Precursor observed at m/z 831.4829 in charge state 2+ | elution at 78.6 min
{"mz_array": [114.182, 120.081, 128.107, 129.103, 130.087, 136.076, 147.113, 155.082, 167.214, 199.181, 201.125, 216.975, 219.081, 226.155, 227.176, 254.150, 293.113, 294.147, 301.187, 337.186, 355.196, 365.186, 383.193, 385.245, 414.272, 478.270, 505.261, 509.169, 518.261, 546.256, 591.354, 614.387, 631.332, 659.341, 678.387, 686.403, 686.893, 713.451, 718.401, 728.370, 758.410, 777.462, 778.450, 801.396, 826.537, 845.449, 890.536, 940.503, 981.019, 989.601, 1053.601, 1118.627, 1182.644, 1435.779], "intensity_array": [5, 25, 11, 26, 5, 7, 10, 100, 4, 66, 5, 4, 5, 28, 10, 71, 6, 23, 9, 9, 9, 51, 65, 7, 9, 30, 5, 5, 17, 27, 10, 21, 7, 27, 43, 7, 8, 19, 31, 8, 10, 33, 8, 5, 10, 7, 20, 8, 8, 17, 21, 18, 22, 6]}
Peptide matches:
* LIPGVEYLVSIIAM[Oxidation]K (prob. 99%)
Formula: C78H132N16O21S | Monoisotopic mass: 1660.9474 Da | Precursor error: +2.3 ppm | Backbone bonds with an ion: 11 of 14 | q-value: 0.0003 | Organism: Homo sapiens | Measured neutral mass: 1660.951 Da | Order taken from the database: P3-V5
Assignments: 129.103 y1-H2O, 130.087 y1-NH3, 136.076 imm(Y), 147.113 y1, 199.181 a2, 227.176 b2, 254.150 PGV internal, 294.147 y2, 301.187 y3-CH4SO, 365.186 y3, 383.193 PGVE internal, 385.245 SIIA internal, 414.272 y4-CH4SO, 478.270 y4, 546.256 PGVEY internal, 591.354 y5, 614.387 y6-CH4SO, 659.341 PGVEYL internal, 678.387 y6, 686.403 y13-CH4SO++, 718.401 y13++, 777.462 y7, 826.537 y8-CH4SO, 890.536 y8, 989.601 y9-CH4SO, 1053.601 y9, 1182.644 y10, 1435.779 y13

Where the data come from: The analysed material came from Homo sapiens. Recorded for this sample: run type: fraction series; material: kidney cortex biopsy, pooled; fraction: gel slice 05. Enzyme used for proteolysis: trypsin. Which instrument? Q Exactive HF.